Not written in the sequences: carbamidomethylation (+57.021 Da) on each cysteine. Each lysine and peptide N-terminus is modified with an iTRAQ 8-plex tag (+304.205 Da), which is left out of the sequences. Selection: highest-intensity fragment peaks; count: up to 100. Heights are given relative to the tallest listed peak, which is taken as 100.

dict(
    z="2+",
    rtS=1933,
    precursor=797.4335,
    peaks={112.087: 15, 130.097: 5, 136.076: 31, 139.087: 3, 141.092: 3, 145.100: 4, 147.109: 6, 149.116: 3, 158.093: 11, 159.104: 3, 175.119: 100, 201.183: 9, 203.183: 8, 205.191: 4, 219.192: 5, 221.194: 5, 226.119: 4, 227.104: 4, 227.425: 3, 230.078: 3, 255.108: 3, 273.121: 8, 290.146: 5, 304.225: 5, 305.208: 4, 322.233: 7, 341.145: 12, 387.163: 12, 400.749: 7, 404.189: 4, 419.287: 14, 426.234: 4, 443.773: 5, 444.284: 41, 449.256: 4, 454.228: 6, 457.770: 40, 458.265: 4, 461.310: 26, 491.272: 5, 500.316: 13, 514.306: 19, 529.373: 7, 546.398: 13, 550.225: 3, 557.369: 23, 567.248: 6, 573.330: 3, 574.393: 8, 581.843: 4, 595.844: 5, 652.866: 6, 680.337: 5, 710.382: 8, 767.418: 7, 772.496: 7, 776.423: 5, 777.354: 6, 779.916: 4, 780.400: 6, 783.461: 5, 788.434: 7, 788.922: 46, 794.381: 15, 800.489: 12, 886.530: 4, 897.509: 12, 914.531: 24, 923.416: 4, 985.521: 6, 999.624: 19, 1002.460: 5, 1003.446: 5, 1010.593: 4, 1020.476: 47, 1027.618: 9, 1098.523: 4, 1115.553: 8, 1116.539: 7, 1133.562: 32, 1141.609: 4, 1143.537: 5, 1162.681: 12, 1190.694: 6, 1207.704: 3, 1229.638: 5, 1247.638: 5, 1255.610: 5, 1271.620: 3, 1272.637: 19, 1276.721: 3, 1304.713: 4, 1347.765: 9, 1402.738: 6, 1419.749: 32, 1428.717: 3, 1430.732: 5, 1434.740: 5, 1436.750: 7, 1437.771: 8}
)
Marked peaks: {"112.087": "imm(R-NH3)", "136.076": "imm(Y)", "158.093": "y1-NH3", "175.119": "y1", "227.104": "internal-PE", "230.078": "internal-ND", "273.121": "y2-NH3", "290.146": "y2", "341.145": "internal-PEN", "387.163": "y3-NH3", "404.189": "y3", "449.256": "b5-NH3++", "454.228": "internal-LPEN", "457.770": "b5++", "461.310": "b1", "514.306": "b6++", "546.398": "a2", "550.225": "y4-NH3", "557.369": "b2-NH3", "567.248": "y4", "574.393": "b2", "595.844": "b7++", "652.866": "b8++", "680.337": "y5", "710.382": "b9++", "772.496": "a4", "777.354": "y6-NH3", "783.461": "b4-NH3", "788.434": "precursor-H2O++", "788.922": "precursor-NH3++", "794.381": "y6", "800.489": "b4", "897.509": "b5-NH3", "914.531": "b5", "923.416": "y7", "999.624": "a6", "1002.460": "y8-H2O", "1003.446": "y8-NH3", "1010.593": "b6-NH3", "1020.476": "y8", "1027.618": "b6", "1115.553": "y9-H2O", "1116.539": "y9-NH3", "1133.562": "y9", "1162.681": "a7", "1190.694": "b7", "1276.721": "a8", "1304.713": "b8", "1402.738": "b9-NH3", "1419.749": "b9"}
Assignment: RLPENLYNDR
Probability correct: 99%
Mods: only the fixed ones
Chemical formula: C62[13C]7H112N21[15N]O21
Calculated monoisotopic mass: 1592.8578 Da
Error: -3.3 ppm
Matched intensity: 70%
Bond coverage: 9 of 9
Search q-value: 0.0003
Order not fixed by the main ion series: none

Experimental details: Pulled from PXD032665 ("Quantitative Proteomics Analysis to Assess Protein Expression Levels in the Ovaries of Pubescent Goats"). Sample from Capra hircus. Recorded for this sample: strain: Anhui white goat; material: ovary; itraq mix: prepubertal and pubertal ovaries. Proteolytic enzyme: trypsin. The experiment used Q Exactive HF as its mass spectrometer.